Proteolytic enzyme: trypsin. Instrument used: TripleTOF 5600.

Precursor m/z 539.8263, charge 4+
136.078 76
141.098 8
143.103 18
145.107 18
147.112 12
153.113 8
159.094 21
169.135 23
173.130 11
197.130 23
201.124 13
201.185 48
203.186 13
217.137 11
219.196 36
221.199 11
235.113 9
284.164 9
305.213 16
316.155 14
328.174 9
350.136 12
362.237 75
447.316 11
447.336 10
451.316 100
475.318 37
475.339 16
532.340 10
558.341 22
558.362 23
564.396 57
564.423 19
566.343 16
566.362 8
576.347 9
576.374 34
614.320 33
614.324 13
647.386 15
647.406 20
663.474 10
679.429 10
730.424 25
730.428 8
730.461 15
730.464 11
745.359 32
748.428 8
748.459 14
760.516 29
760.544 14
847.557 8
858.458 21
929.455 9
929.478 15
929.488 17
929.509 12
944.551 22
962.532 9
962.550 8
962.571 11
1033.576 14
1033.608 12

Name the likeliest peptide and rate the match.
(itraq8)-GLTATVDAYLSPVIK(itraq8)
ID confidence: 99%
Not ruled out: nothing close

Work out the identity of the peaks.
{"451.316": "y1", "564.396": "y2", "663.474": "y3", "760.516": "y4", "847.557": "y5", "362.237": "b1", "475.318": "b2", "576.374": "b3", "647.406": "b4", "748.459": "b5", "962.550": "b7", "1033.576": "b8", "558.362": "b3-H2O", "730.428": "b5-H2O", "944.551": "b7-H2O", "447.316": "a2", "169.135": "internal PV-CO", "173.130": "internal TV-CO", "197.130": "internal PV", "201.124": "internal TV", "284.164": "internal SPV", "350.136": "internal DAY", "136.078": "immonium Y", "305.213": "intact tag"}
Another precursor seems to contribute: (itraq8)-GHDMLAPFTAGWQTTDVNPLVIDK(itraq8)/6 at m/z 539.96, with y2 566.343, b3 614.324, y3 679.429, b4 745.359, b6 929.488